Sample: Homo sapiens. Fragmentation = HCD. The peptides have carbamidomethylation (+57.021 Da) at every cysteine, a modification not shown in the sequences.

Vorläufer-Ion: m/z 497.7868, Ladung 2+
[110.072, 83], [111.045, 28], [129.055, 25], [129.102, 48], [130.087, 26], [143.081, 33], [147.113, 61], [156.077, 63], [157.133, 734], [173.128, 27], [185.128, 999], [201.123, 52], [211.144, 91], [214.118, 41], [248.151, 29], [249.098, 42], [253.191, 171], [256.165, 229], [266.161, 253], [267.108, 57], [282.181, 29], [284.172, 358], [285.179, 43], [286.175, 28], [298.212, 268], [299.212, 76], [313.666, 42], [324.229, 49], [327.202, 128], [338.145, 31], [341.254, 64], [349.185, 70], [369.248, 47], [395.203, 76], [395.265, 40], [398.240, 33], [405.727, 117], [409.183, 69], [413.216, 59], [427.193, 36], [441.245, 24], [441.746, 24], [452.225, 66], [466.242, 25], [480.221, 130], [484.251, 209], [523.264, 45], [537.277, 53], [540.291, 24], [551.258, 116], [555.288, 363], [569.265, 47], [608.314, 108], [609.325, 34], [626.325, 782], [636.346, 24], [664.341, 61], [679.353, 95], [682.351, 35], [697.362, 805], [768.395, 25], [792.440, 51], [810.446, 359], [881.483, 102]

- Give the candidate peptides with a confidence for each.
  LALAAAAEHK
Estimated confidence: almost certain, 99%
Also possible: none close

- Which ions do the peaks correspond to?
  - 110.072: immonium H
- 129.102: y1-H2O
- 130.087: y1-NH3
- 143.081: internal AA
- 147.113: y1
- 157.133: a2
- 185.128: b2
- 214.118: internal AAA
- 249.098: internal EH-H2O
- 256.165: internal ALA
- 266.161: y2-H2O
- 267.108: internal EH
- 284.172: y2
- 298.212: b3
- 313.666: y6²⁺
- 327.202: internal ALAA
- 338.145: internal AEH
- 341.254: a4
- 349.185: y7²⁺
- 369.248: b4
- 395.203: y3-H2O
- 405.727: y8²⁺
- 409.183: internal AAEH
- 413.216: y3
- 441.245: y9²⁺
- 441.746: y9²⁺ iso1
- 466.242: y4-H2O
- 484.251: y4
- 537.277: y5-H2O
- 555.288: y5
- 608.314: y6-H2O
- 626.325: y6
- 679.353: y7-H2O
- 697.362: y7
- 792.440: y8-H2O
- 810.446: y8
- 881.483: y9

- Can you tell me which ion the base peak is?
  Peak at m/z 185.128, assigned b2: the first 2 residues (LA), charge 1+.

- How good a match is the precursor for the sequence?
  Taking 497.7876 as the calculated m/z, the error equals -1.7 ppm.